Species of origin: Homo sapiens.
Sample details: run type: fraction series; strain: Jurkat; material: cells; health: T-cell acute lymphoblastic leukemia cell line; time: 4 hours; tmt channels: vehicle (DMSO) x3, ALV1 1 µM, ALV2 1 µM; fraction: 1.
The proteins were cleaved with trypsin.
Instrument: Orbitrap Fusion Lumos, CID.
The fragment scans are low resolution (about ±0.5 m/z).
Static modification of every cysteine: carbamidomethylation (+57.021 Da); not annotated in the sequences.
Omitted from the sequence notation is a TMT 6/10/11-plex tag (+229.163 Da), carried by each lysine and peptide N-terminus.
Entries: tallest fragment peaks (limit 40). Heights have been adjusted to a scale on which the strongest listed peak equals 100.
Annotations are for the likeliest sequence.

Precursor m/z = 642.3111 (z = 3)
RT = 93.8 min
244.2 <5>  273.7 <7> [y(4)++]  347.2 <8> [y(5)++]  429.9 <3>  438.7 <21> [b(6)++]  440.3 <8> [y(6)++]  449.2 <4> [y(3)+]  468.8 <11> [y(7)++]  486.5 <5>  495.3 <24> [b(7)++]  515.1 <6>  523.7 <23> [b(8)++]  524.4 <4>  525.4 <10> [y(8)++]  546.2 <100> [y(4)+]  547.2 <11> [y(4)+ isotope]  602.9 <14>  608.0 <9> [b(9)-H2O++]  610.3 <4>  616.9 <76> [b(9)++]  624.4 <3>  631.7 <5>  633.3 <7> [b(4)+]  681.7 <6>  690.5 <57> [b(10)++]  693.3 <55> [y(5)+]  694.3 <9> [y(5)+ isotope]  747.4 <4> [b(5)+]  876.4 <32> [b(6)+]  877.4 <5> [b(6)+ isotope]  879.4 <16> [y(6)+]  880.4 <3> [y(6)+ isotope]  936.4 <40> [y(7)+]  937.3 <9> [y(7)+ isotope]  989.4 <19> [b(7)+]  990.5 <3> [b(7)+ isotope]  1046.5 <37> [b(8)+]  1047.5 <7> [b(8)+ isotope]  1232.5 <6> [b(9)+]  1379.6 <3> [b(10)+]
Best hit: NTSTNEIGWFPCNR
Probability: 99%
Calculated mass: 1923.9100 Da
Matched intensity: 92%
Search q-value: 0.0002
Protein's organism: Homo sapiens